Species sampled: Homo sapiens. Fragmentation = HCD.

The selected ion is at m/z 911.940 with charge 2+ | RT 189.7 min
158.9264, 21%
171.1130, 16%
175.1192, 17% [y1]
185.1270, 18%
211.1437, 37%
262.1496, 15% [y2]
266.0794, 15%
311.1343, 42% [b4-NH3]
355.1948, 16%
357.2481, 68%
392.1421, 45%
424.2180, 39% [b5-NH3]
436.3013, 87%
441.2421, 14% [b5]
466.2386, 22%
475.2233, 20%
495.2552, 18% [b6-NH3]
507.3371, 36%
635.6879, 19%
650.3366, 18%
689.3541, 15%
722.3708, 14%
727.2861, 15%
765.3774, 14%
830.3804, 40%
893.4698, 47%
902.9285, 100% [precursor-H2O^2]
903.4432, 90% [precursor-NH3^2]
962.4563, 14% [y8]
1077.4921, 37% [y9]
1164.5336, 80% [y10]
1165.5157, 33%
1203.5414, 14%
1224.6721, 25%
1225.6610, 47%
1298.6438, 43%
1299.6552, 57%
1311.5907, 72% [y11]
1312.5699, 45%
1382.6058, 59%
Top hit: QAAGLAFSDGDQWTLSR
Confidence: fairly high, 90%
Chemical formula: C79H119N23O27
Cleavages seen: 7 of 16
Precursor neutral mass: 1821.865 Da
Order not shown by the fragments: Q1-L5, G10-L15